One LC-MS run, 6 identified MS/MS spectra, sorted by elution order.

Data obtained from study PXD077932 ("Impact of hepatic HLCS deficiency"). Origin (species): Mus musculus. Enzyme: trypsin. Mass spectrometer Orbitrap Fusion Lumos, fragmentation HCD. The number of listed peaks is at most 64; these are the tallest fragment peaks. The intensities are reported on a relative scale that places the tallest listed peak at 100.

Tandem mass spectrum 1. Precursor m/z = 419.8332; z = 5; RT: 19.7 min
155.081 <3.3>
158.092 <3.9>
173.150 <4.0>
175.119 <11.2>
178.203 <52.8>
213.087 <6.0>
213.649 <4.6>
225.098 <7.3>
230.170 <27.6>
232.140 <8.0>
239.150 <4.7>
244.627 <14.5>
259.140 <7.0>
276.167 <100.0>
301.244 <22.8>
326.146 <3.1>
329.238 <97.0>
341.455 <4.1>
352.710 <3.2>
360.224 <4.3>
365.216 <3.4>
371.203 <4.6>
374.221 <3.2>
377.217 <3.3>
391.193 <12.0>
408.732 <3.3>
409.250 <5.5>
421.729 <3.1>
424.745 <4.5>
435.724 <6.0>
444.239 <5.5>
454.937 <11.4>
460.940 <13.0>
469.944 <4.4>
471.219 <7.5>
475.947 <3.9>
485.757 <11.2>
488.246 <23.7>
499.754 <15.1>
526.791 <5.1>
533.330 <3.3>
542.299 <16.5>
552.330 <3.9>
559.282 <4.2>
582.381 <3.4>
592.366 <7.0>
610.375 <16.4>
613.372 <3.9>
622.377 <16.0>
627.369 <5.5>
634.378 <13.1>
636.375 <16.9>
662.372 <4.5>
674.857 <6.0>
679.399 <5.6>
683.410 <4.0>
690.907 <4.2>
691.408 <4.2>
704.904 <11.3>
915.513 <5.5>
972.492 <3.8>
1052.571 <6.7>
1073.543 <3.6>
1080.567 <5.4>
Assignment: (+229.16)-VPPSHTVRPAHQAPDTR, probability 0.99
PTMs: a TMT 6/10/11-plex tag on the N-terminus
Calculated mass: 2094.1286 Da
Taxon: Mus musculus
Annotation:
155.081 <3.3> ?
158.092 <3.9> y1-NH3
173.150 <4.0> ?
175.119 <11.2> y1
178.203 <52.8> ?
213.087 <6.0> int PD
213.649 <4.6> ?
225.098 <7.3> int SH
230.170 <27.6> whole tag
232.140 <8.0> ?
239.150 <4.7> ?
244.627 <14.5> y4 2+
259.140 <7.0> y2-NH3
276.167 <100.0> y2
301.244 <22.8> a1
326.146 <3.1> int SHT
329.238 <97.0> b1
341.455 <4.1> ?
352.710 <3.2> ?
360.224 <4.3> ?
365.216 <3.4> b5-H2O 2+
371.203 <4.6> ?
374.221 <3.2> b5 2+
377.217 <3.3> ?
391.193 <12.0> y3
408.732 <3.3> ?
409.250 <5.5> ?
421.729 <3.1> ?
424.745 <4.5> b6 2+
435.724 <6.0> ?
444.239 <5.5> ?
454.937 <11.4> ?
460.940 <13.0> ?
469.944 <4.4> ?
471.219 <7.5> y4-NH3
475.947 <3.9> ?
485.757 <11.2> ?
488.246 <23.7> y4
499.754 <15.1> ?
526.791 <5.1> ?
533.330 <3.3> ?
542.299 <16.5> ?
552.330 <3.9> b8 2+
559.282 <4.2> y5
582.381 <3.4> a4
592.366 <7.0> b4-H2O
610.375 <16.4> b4
613.372 <3.9> ?
622.377 <16.0> ?
627.369 <5.5> b10-H2O 2+
634.378 <13.1> ?
636.375 <16.9> b10 2+
662.372 <4.5> ?
674.857 <6.0> y12 2+
679.399 <5.6> ?
683.410 <4.0> ?
690.907 <4.2> ?
691.408 <4.2> ?
704.904 <11.3> b11 2+
915.513 <5.5> ?
972.492 <3.8> ?
1052.571 <6.7> ?
1073.543 <3.6> ?
1080.567 <5.4> ?

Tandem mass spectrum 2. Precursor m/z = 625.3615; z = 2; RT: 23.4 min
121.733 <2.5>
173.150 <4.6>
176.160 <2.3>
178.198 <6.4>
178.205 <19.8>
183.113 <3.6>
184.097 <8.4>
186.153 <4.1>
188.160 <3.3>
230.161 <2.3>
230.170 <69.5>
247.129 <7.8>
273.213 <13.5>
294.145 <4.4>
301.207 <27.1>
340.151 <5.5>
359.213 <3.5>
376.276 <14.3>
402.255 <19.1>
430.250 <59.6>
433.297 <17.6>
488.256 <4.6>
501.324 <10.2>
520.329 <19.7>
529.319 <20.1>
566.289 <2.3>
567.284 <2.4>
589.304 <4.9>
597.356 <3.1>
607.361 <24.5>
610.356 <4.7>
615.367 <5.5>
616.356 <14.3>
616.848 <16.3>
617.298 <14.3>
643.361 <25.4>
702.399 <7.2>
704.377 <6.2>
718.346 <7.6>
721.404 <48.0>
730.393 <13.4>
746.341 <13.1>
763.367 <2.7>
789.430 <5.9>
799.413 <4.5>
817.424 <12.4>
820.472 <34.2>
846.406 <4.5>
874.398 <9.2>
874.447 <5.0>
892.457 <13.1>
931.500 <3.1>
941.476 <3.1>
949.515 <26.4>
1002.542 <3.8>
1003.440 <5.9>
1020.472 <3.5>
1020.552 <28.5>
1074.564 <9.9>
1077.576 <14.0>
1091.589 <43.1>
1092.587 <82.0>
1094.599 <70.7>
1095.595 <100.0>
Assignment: (+229.16)-AEVNSSGK(+229.16), probability 0.99
PTMs: a TMT 6/10/11-plex tag on the N-terminus and a TMT 6/10/11-plex tag on K8
Calculated mass: 1248.7080 Da
Taxon: Mus musculus
Annotation:
121.733 <2.5> ?
173.150 <4.6> ?
176.160 <2.3> ?
178.198 <6.4> ?
178.205 <19.8> ?
183.113 <3.6> ?
184.097 <8.4> ?
186.153 <4.1> ?
188.160 <3.3> ?
230.161 <2.3> ?
230.170 <69.5> whole tag
247.129 <7.8> ?
273.213 <13.5> a1
294.145 <4.4> ?
301.207 <27.1> b1
340.151 <5.5> ?
359.213 <3.5> ?
376.276 <14.3> y1
402.255 <19.1> a2
430.250 <59.6> b2
433.297 <17.6> y2
488.256 <4.6> ?
501.324 <10.2> a3
520.329 <19.7> y3
529.319 <20.1> b3
566.289 <2.3> ?
567.284 <2.4> ?
589.304 <4.9> ?
597.356 <3.1> ?
607.361 <24.5> y4
610.356 <4.7> ?
615.367 <5.5> a4
616.356 <14.3> parent-H2O 2+
616.848 <16.3> parent-NH3 2+
617.298 <14.3> ?
643.361 <25.4> b4
702.399 <7.2> a5
704.377 <6.2> y5-NH3
718.346 <7.6> ?
721.404 <48.0> y5
730.393 <13.4> b5
746.341 <13.1> ?
763.367 <2.7> ?
789.430 <5.9> a6
799.413 <4.5> b6-H2O
817.424 <12.4> b6
820.472 <34.2> y6
846.406 <4.5> ?
874.398 <9.2> ?
874.447 <5.0> b7
892.457 <13.1> ?
931.500 <3.1> y7-H2O
941.476 <3.1> ?
949.515 <26.4> y7
1002.542 <3.8> ?
1003.440 <5.9> ?
1020.472 <3.5> ?
1020.552 <28.5> ?
1074.564 <9.9> ?
1077.576 <14.0> ?
1091.589 <43.1> ?
1092.587 <82.0> ?
1094.599 <70.7> ?
1095.595 <100.0> ?

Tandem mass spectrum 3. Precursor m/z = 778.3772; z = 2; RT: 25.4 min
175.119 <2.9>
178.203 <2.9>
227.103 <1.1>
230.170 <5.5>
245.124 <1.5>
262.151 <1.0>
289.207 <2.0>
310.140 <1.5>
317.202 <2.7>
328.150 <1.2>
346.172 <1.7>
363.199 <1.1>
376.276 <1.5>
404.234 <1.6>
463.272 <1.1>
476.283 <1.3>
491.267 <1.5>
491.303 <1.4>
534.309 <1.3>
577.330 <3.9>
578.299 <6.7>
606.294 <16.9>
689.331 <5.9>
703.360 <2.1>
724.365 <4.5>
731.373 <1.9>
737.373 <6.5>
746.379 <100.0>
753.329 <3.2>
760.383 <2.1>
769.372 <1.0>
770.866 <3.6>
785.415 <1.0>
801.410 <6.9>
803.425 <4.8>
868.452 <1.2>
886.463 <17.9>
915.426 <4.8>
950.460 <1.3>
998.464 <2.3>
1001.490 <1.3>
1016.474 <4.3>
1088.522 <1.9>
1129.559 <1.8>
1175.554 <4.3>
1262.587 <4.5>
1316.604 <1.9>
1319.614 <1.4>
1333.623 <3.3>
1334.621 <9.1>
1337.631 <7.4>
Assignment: (+229.16)-SSSDM(+15.99)PETITSR, probability 0.99
PTMs: a TMT 6/10/11-plex tag on the N-terminus and oxidation on M5
Calculated mass: 1554.7398 Da
Annotation:
175.119 <2.9> y1
178.203 <2.9> ?
227.103 <1.1> ?
230.170 <5.5> whole tag
245.124 <1.5> y2-NH3
262.151 <1.0> y2
289.207 <2.0> a1
310.140 <1.5> int PET-H2O
317.202 <2.7> b1
328.150 <1.2> int PET
346.172 <1.7> y3-NH3
363.199 <1.1> y3
376.276 <1.5> ?
404.234 <1.6> b2
463.272 <1.1> a3
476.283 <1.3> y4
491.267 <1.5> b3
491.303 <1.4> ?
534.309 <1.3> ?
577.330 <3.9> y5
578.299 <6.7> a4
606.294 <16.9> b4
689.331 <5.9> b5-CH4SO
703.360 <2.1> ?
724.365 <4.5> ?
731.373 <1.9> ?
737.373 <6.5> ?
746.379 <100.0> parent-CH4SO 2+
753.329 <3.2> b5
760.383 <2.1> ?
769.372 <1.0> parent-H2O 2+
770.866 <3.6> ?
785.415 <1.0> y7-H2O
801.410 <6.9> ?
803.425 <4.8> y7
868.452 <1.2> ?
886.463 <17.9> y8-CH4SO
915.426 <4.8> b7-CH4SO
950.460 <1.3> y8
998.464 <2.3> ?
1001.490 <1.3> y9-CH4SO
1016.474 <4.3> b8-CH4SO
1088.522 <1.9> y10-CH4SO
1129.559 <1.8> b9-CH4SO
1175.554 <4.3> b9-H2O
1262.587 <4.5> ?
1316.604 <1.9> ?
1319.614 <1.4> ?
1333.623 <3.3> ?
1334.621 <9.1> ?
1337.631 <7.4> ?

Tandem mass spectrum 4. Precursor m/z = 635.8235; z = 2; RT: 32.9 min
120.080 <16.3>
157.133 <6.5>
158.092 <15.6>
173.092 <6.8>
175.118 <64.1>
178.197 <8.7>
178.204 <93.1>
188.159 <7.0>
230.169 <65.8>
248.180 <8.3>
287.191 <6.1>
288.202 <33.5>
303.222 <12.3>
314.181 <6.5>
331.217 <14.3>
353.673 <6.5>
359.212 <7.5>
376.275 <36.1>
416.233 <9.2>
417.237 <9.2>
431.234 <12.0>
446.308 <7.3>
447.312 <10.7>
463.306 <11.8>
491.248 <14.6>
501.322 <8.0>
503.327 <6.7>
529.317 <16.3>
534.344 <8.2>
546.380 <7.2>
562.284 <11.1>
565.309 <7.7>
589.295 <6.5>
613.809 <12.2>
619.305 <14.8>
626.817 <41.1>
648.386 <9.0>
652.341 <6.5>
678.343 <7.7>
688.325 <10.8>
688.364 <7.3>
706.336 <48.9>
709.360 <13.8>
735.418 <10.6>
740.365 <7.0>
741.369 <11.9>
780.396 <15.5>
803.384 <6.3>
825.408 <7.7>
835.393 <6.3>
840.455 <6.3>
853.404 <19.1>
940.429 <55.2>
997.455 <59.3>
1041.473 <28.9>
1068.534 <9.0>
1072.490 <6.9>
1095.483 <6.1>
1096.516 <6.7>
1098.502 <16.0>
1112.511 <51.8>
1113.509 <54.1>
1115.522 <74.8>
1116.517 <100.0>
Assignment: (+229.16)-TC(+57.02)AGSFSGVR, probability 0.99
PTMs: a TMT 6/10/11-plex tag on the N-terminus and carbamidomethylation on C2
Calculated mass: 1269.6339 Da
Taxon: Mus musculus
Annotation:
120.080 <16.3> Imm-F
157.133 <6.5> ?
158.092 <15.6> y1-NH3
173.092 <6.8> ?
175.118 <64.1> y1
178.197 <8.7> ?
178.204 <93.1> ?
188.159 <7.0> ?
230.169 <65.8> whole tag
248.180 <8.3> ?
287.191 <6.1> ?
288.202 <33.5> ?
303.222 <12.3> a1
314.181 <6.5> y3-NH3
331.217 <14.3> b1
353.673 <6.5> ?
359.212 <7.5> ?
376.275 <36.1> ?
416.233 <9.2> ?
417.237 <9.2> ?
431.234 <12.0> ?
446.308 <7.3> ?
447.312 <10.7> ?
463.306 <11.8> ?
491.248 <14.6> b2
501.322 <8.0> ?
503.327 <6.7> ?
529.317 <16.3> ?
534.344 <8.2> ?
546.380 <7.2> ?
562.284 <11.1> b3
565.309 <7.7> y5
589.295 <6.5> ?
613.809 <12.2> ?
619.305 <14.8> b4
626.817 <41.1> parent-H2O 2+
648.386 <9.0> ?
652.341 <6.5> y6
678.343 <7.7> a5
688.325 <10.8> b5-H2O
688.364 <7.3> ?
706.336 <48.9> b5
709.360 <13.8> y7
735.418 <10.6> ?
740.365 <7.0> ?
741.369 <11.9> ?
780.396 <15.5> y8
803.384 <6.3> ?
825.408 <7.7> a6
835.393 <6.3> b6-H2O
840.455 <6.3> ?
853.404 <19.1> b6
940.429 <55.2> b7
997.455 <59.3> b8
1041.473 <28.9> ?
1068.534 <9.0> a9
1072.490 <6.9> ?
1095.483 <6.1> ?
1096.516 <6.7> b9
1098.502 <16.0> ?
1112.511 <51.8> ?
1113.509 <54.1> ?
1115.522 <74.8> ?
1116.517 <100.0> ?

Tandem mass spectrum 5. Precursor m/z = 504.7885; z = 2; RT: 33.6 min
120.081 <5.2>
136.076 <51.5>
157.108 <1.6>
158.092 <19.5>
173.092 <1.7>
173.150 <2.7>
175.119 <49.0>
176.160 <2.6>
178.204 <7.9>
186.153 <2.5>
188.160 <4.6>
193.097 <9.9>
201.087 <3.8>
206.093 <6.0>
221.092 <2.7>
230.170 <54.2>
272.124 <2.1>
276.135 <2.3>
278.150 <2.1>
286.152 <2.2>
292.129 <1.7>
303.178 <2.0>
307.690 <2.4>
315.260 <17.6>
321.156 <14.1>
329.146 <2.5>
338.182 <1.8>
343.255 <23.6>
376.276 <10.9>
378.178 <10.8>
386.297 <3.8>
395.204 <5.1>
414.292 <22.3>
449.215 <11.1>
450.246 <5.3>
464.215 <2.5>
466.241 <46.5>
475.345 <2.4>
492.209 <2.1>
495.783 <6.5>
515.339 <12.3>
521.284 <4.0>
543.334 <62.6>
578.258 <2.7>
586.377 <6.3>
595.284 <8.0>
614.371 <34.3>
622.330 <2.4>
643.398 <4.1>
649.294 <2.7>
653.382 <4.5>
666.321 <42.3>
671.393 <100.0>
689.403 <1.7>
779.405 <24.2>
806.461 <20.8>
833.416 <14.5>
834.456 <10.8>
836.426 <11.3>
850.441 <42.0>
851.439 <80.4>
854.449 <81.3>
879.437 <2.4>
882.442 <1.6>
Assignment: (+229.16)-LAEAGYR, probability 0.99
PTMs: a TMT 6/10/11-plex tag on the N-terminus
Calculated mass: 1007.5603 Da
Taxon: Mus musculus
Annotation:
120.081 <5.2> ?
136.076 <51.5> Imm-Y
157.108 <1.6> y1-H2O
158.092 <19.5> y1-NH3
173.092 <1.7> int AE-CO
173.150 <2.7> ?
175.119 <49.0> y1
176.160 <2.6> ?
178.204 <7.9> ?
186.153 <2.5> ?
188.160 <4.6> ?
193.097 <9.9> int GY-CO
201.087 <3.8> int AE
206.093 <6.0> ?
221.092 <2.7> int GY
230.170 <54.2> whole tag
272.124 <2.1> int AEA
276.135 <2.3> ?
278.150 <2.1> ?
286.152 <2.2> ?
292.129 <1.7> int AGY
303.178 <2.0> ?
307.690 <2.4> ?
315.260 <17.6> a1
321.156 <14.1> y2-NH3
329.146 <2.5> int AEAG
338.182 <1.8> y2
343.255 <23.6> b1
376.276 <10.9> ?
378.178 <10.8> y3-NH3
386.297 <3.8> a2
395.204 <5.1> y3
414.292 <22.3> b2
449.215 <11.1> y4-NH3
450.246 <5.3> ?
464.215 <2.5> ?
466.241 <46.5> y4
475.345 <2.4> ?
492.209 <2.1> ?
495.783 <6.5> parent-H2O 2+
515.339 <12.3> a3
521.284 <4.0> ?
543.334 <62.6> b3
578.258 <2.7> y5-NH3
586.377 <6.3> a4
595.284 <8.0> y5
614.371 <34.3> b4
622.330 <2.4> ?
643.398 <4.1> a5
649.294 <2.7> y6-NH3
653.382 <4.5> b5-H2O
666.321 <42.3> y6
671.393 <100.0> b5
689.403 <1.7> ?
779.405 <24.2> ?
806.461 <20.8> a6
833.416 <14.5> ?
834.456 <10.8> b6
836.426 <11.3> ?
850.441 <42.0> ?
851.439 <80.4> ?
854.449 <81.3> ?
879.437 <2.4> ?
882.442 <1.6> ?

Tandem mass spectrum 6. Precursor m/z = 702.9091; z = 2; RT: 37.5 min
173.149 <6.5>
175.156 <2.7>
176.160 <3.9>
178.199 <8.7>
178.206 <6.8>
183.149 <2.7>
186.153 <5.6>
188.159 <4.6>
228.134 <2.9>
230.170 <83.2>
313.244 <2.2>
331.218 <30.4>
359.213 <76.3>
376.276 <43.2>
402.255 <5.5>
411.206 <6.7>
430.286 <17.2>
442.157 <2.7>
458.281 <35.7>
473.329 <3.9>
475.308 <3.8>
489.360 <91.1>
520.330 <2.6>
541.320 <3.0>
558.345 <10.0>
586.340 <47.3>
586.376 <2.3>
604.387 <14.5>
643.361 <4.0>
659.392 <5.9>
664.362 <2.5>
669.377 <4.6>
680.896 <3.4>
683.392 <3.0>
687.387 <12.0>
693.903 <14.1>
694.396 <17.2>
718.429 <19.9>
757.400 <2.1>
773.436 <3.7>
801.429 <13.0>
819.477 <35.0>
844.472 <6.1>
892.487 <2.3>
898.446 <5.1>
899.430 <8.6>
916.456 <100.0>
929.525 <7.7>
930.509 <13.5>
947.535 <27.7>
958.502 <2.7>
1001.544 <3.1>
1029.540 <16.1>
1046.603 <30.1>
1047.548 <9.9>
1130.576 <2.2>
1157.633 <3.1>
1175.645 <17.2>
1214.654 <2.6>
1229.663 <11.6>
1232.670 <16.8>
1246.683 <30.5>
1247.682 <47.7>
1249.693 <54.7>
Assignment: (+229.16)-EVQTNDLK(+229.16), probability 0.99
PTMs: a TMT 6/10/11-plex tag on the N-terminus and a TMT 6/10/11-plex tag on K8
Calculated mass: 1403.8026 Da
Annotation:
173.149 <6.5> ?
175.156 <2.7> ?
176.160 <3.9> ?
178.199 <8.7> ?
178.206 <6.8> ?
183.149 <2.7> ?
186.153 <5.6> ?
188.159 <4.6> ?
228.134 <2.9> int VQ
230.170 <83.2> whole tag
313.244 <2.2> ?
331.218 <30.4> a1
359.213 <76.3> b1
376.276 <43.2> y1
402.255 <5.5> ?
411.206 <6.7> ?
430.286 <17.2> a2
442.157 <2.7> ?
458.281 <35.7> b2
473.329 <3.9> ?
475.308 <3.8> ?
489.360 <91.1> y2
520.330 <2.6> ?
541.320 <3.0> ?
558.345 <10.0> a3
586.340 <47.3> b3
586.376 <2.3> y3-H2O
604.387 <14.5> y3
643.361 <4.0> ?
659.392 <5.9> a4
664.362 <2.5> ?
669.377 <4.6> b4-H2O
680.896 <3.4> ?
683.392 <3.0> ?
687.387 <12.0> b4
693.903 <14.1> parent-H2O 2+
694.396 <17.2> parent-NH3 2+
718.429 <19.9> y4
757.400 <2.1> ?
773.436 <3.7> a5
801.429 <13.0> b5
819.477 <35.0> y5
844.472 <6.1> ?
892.487 <2.3> ?
898.446 <5.1> b6-H2O
899.430 <8.6> b6-NH3
916.456 <100.0> b6
929.525 <7.7> y6-H2O
930.509 <13.5> y6-NH3
947.535 <27.7> y6
958.502 <2.7> ?
1001.544 <3.1> a7
1029.540 <16.1> b7
1046.603 <30.1> y7
1047.548 <9.9> ?
1130.576 <2.2> ?
1157.633 <3.1> ?
1175.645 <17.2> ?
1214.654 <2.6> ?
1229.663 <11.6> ?
1232.670 <16.8> ?
1246.683 <30.5> ?
1247.682 <47.7> ?
1249.693 <54.7> ?